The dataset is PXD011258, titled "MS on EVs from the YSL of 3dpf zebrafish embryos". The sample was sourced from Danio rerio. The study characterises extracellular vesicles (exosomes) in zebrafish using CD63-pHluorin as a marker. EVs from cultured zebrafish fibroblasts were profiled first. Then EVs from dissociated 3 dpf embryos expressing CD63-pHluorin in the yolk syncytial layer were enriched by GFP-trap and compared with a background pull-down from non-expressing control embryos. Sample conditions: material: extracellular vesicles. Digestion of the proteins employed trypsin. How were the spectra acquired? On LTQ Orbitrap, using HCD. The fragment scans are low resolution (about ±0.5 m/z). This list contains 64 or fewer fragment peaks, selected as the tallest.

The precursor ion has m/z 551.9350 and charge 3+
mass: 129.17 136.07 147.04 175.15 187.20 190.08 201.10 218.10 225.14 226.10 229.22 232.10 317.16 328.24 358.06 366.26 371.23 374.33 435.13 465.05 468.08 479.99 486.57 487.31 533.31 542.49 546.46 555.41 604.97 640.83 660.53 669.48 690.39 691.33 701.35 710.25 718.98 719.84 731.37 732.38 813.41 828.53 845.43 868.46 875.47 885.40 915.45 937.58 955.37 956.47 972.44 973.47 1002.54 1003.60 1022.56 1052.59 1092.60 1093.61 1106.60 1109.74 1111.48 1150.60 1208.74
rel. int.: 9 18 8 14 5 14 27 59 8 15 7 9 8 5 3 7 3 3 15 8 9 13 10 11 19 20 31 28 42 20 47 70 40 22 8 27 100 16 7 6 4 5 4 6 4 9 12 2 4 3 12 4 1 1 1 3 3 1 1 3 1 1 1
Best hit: GC[Carbamidomethyl]VEVHSH[Carbamidomethyl]NAAFIR, 0.65; alternatively GC[Carbamidomethyl]VEVH[Carbamidomethyl]SHNAAFIR, 0.05; alternatively other, 0.30
Too few site-determining ions to place the modification firmly.
Assignments, assuming the first: y1+ = 175.15, a2+ = 190.08, b2+ = 218.10, b3+ = 317.16, y3+ = 435.13, y12+++ = 479.99, y8++ = 486.57, y13+++ = 533.31, y9++ = 555.41, y10++ = 604.97, y11-H2O++ = 660.53, y11++ = 669.48, y12++ = 718.98, b13-H2O++ = 731.37, y7-NH3+ = 868.46, y7+ = 885.40, y8-NH3+ = 955.37, y8-NH3+ iso1 = 956.47, y8+ = 972.44, y8+ iso1 = 973.47, y9+ = 1109.74